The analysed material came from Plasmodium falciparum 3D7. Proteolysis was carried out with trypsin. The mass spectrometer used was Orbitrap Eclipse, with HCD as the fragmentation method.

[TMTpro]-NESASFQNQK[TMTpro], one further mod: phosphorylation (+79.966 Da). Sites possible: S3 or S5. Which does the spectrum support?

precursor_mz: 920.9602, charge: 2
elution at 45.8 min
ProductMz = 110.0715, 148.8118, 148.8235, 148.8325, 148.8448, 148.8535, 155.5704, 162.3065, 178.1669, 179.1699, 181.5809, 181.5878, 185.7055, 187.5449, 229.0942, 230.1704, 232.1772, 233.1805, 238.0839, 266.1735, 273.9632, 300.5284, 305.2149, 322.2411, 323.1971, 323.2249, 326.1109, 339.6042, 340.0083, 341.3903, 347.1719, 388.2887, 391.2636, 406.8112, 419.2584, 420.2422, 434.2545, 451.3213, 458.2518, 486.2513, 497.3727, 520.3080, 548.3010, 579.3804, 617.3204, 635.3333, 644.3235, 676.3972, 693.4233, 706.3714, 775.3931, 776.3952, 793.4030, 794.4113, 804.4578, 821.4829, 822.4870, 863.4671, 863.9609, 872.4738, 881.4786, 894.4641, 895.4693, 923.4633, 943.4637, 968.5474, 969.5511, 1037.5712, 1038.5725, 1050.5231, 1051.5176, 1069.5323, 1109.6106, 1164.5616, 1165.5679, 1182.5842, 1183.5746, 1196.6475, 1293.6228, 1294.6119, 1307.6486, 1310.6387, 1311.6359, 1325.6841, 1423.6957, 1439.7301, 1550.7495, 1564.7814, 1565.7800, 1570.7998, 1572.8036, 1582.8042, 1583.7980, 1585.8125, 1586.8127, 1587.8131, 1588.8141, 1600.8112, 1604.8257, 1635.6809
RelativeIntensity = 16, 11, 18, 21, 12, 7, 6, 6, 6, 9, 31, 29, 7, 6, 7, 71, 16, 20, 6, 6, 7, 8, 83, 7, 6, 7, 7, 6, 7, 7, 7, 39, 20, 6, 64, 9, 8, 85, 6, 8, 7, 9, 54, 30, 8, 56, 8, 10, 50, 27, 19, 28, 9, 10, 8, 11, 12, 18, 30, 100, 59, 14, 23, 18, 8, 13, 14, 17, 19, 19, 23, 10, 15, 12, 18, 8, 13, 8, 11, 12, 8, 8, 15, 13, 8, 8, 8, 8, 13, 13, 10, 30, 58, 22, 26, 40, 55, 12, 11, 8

Checked against b3 at 635.3333 and b4 at 706.3714: S5 fits, no fit for S3. It is on S5, making the peptide [TMTpro]-NESAS[Phospho]FQNQK[TMTpro].

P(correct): 99%
Peak labels:
451.3213 → y1
579.3804 → y2
693.4233 → y3
821.4829 → y4
968.5474 → y5
1293.6228 → y8
419.2584 → b1
548.3010 → b2
635.3333 → b3
706.3714 → b4
676.3972 → y3-NH3
804.4578 → y4-NH3
1037.5712 → y6-H3PO4
617.3204 → b3-H2O
775.3931 → b5-H3PO4
1050.5231 → b7-H3PO4
1164.5616 → b8-H3PO4
391.2636 → a1
520.3080 → a2
305.2149 → intact tag
969.5511 → y5 iso1
1038.5725 → y6-H3PO4 iso1
1051.5176 → b7-H3PO4 iso1